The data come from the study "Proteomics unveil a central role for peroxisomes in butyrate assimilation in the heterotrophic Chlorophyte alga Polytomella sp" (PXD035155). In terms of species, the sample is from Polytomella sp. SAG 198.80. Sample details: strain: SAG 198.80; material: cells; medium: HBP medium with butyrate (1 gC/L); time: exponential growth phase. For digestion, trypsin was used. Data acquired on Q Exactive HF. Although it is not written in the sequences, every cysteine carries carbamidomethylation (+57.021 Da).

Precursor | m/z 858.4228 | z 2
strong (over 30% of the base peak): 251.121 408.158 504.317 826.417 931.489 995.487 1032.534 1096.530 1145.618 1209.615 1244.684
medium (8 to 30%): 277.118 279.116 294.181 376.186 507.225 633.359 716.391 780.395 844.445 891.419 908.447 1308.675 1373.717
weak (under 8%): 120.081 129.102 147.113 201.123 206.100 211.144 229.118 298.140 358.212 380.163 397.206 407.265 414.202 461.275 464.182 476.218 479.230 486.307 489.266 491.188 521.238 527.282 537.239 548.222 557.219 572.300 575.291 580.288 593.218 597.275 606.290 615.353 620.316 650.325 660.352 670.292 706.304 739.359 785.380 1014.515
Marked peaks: 147.113 is y1 | 294.181 is y2 | 407.265 is y3 | 504.317 is y4 | 633.359 is y5 | 780.395 is y6 | 908.447 is y7 | 995.487 is y8 | 1096.530 is y9 | 1209.615 is y10 | 1308.675 is y11 | 279.116 is b2 | 408.158 is b3 | 507.225 is b4 | 620.316 is b5 | 129.102 is y1-H2O | 486.307 is y4-H2O | 615.353 is y5-H2O | 716.391 is y6-CH4SO | 891.419 is y7-NH3 | 931.489 is y8-CH4SO | 1032.534 is y9-CH4SO | 1145.618 is y10-CH4SO | 1244.684 is y11-CH4SO | 251.121 is a2 | 380.163 is a3 | 479.230 is a4 | 826.417 is p-CH4SO 2+ | 201.123 is EV-CO internal | 211.144 is PL internal | 229.118 is EV internal | 277.118 is FE internal | 358.212 is PLF internal | 376.186 is FEV internal | 464.182 is TSQM(ox) internal | 489.266 is FEVL internal | 120.081 is immonium F
Putative peptide: MFEVLTSQM(ox)EPLFK
Match probability: 99%
Chemical formula: C78H122N16O23S2 | Error: +0.0 ppm | Share of listed intensity explained: 90% | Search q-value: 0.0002 | Precursor neutral mass: 1714.831 Da